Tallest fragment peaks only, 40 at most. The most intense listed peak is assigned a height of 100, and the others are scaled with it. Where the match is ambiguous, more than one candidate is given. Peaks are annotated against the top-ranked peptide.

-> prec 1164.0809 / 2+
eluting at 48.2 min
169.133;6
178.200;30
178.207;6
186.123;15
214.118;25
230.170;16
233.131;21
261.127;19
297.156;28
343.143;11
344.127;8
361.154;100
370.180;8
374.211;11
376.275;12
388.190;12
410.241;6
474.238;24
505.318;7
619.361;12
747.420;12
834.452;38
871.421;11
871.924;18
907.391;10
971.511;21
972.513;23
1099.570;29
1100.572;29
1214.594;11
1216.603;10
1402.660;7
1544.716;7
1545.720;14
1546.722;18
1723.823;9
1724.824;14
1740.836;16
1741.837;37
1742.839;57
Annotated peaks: 186.123 (a2); 214.118 (b2); 230.170 (tag ion); 233.131 (int M(ox)L-CO); 261.127 (int M(ox)L); 297.156 (b3-CH4SO); 343.143 (b3-H2O); 344.127 (b3-NH3); 361.154 (b3); 374.211 (int M(ox)LL); 376.275 (y1); 410.241 (b4-CH4SO); 474.238 (b4); 505.318 (y2); 619.361 (y3); 747.420 (y4); 834.452 (y5); 971.511 (y6); 972.513 (y6 iso1); 1099.570 (y8); 1100.572 (y8 iso1); 1214.594 (y9); 1544.716 (y13); 1723.823 (y15-NH3); 1724.824 (y15-NH3 iso1); 1740.836 (y15)
Shortlist:
1) NVM(ox)LLPVGSADDGAHSQNEK(tmt) - 99%
Elemental formula: C94[13C]4H160N27[15N]O35S | Precursor mass error: +2.0 ppm | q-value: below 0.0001 | Protein match: Cytosolic non-specific dipeptidase (Cndp2, Q9D1A2) | Residues: 431-450 | Taxon: Mus musculus | Observed mass: 2326.147 Da

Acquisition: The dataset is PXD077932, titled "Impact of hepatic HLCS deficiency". Taxonomy: Mus musculus. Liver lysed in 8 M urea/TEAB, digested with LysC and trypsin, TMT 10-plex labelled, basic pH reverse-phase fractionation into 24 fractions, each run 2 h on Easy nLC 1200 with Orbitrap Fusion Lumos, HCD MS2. Sample details: run type: fraction series; material: liver; genotype: Hlcs floxed; time: 24 h fasted; tmt mix: eGFP-injected control and iCre-injected Hlcs liver knockout; fraction: 22. Enzymatic digestion was performed using trypsin. Acquisition details: instrument Orbitrap Fusion Lumos, fragmentation HCD.